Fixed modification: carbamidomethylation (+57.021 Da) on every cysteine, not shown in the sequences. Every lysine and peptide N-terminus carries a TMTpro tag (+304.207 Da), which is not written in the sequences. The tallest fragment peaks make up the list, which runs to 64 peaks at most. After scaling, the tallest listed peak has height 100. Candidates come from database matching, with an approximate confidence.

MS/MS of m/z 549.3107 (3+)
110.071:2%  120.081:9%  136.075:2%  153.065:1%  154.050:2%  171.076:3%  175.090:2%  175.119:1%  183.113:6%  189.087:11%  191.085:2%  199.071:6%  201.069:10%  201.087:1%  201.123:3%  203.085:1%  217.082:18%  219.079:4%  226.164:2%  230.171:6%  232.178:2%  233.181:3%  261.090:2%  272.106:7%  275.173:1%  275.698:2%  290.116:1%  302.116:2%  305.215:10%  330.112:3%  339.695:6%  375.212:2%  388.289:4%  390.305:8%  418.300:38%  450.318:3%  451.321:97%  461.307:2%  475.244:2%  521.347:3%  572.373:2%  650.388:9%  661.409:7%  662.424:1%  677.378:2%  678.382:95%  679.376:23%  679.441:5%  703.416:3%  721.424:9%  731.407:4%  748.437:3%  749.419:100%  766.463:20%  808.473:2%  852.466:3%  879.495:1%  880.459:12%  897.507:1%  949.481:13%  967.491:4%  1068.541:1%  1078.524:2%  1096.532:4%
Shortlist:
  LMEAMSEVK - 99%
Monoisotopic mass: 1644.9076 Da
Protein: Vacuolar protein sorting-associated protein 33B (VPS33B, Q9H267)
Location: 608-616
Protein's organism: Homo sapiens
What each peak is: int. AM-CO = 175.090 | int. SE-CO = 189.087 | int. MS-CO = 191.085 | int. SE-H2O = 199.071 | int. MS-H2O = 201.069 | int. EA = 201.087 | int. AM = 203.085 | int. SE = 217.082 | int. MS = 219.079 | y1++ = 226.164 | int. ME = 261.090 | int. AMS-H2O = 272.106 | y2++ = 275.698 | int. AMS = 290.116 | whole tag = 305.215 | a1+ = 390.305 | b1+ = 418.300 | y1+ = 451.321 | a2+ = 521.347 | a3+ = 650.388 | b3+ = 678.382 | a4+ = 721.424 | b4-H2O+ = 731.407 | b4+ = 749.419 | y4+ = 766.463 | a5+ = 852.466 | y5-H2O+ = 879.495 | b5+ = 880.459 | y5+ = 897.507 | b6-H2O+ = 949.481 | b6+ = 967.491 | a7+ = 1068.541 | b7-H2O+ = 1078.524 | b7+ = 1096.532

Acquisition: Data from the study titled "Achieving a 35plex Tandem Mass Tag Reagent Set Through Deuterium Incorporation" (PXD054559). Sample organism: Homo sapiens. Experimental condition: material: cells. enzyme=trypsin. The peptide ions were fragmented by HCD.